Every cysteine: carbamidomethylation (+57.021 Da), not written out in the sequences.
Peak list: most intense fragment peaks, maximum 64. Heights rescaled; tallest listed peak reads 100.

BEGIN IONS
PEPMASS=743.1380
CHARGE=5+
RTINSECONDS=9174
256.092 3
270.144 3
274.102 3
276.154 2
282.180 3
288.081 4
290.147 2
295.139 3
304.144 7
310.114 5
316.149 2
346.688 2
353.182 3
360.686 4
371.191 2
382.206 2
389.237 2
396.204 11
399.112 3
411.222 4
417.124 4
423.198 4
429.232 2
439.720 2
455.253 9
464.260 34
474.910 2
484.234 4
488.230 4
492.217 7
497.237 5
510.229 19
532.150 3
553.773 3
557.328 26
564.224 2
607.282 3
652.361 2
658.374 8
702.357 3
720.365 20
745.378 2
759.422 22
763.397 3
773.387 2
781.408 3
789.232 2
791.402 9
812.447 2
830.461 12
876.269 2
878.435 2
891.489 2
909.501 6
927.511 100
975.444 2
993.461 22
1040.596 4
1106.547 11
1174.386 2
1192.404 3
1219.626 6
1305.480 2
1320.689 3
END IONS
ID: GHDLSPLASDILTNTS[Phospho]GSMDEGDDYLPATTPALEK - 0.35; GHDLSPLASDILTNTSGS[Phospho]MDEGDDYLPATTPALEK - 0.35; GHDLSPLASDILTNT[Phospho]SGSMDEGDDYLPATTPALEK - 0.20; GHDLSPLASDILTNTSGSMDEGDDY[Phospho]LPATTPALEK - 0.05
Positional isomers that this scan does not fully resolve.
Interpreted peaks for the first candidate:
y9 927.511
y9^2 464.260
y5 557.328
y7 759.422
b10 993.461
b7 720.365
b5 510.229
y8 830.461
b8^2 396.204
b11 1106.547
y9-H2O^2 455.253
b8 791.402
y6 658.374
b6^2 304.144
b5-H2O 492.217
b12 1219.626
y9-H2O 909.501
b3 310.114
b10^2 497.237
b4 423.198
b7^2 360.686
int(GDD) 288.081
int(PALE) 411.222
y10 1040.596
int(DEGD) 417.124
b10-H2O^2 488.230
int(PAT) 270.144
int(PLA) 282.180
b11^2 553.773
b6-H2O^2 295.139
int(ASD) 274.102
b7-H2O 702.357
b6 607.282
int(ASD-H2O) 256.092
int(DLS) 316.149
b10-H2O 975.444
b9 878.435
int(SDIL) 429.232
b9^2 439.720
int(PATT) 371.191
y2 276.154
y3 389.237
b8-H2O 773.387
y8-H2O 812.447

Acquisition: The study covers Macaca mulatta and Rattus norvegicus. Heat-stable (boiled, high salt, beta-mercaptoethanol) brain lysate; DTT or TCEP reduction, iodoacetamide alkylation, trypsin digestion, C18 desalting; total or TiO2-enriched phosphopeptides; nanoAcquity C18 140 min gradient, Q Exactive Plus, top-20 DDA HCD. The enzyme used for digestion was trypsin.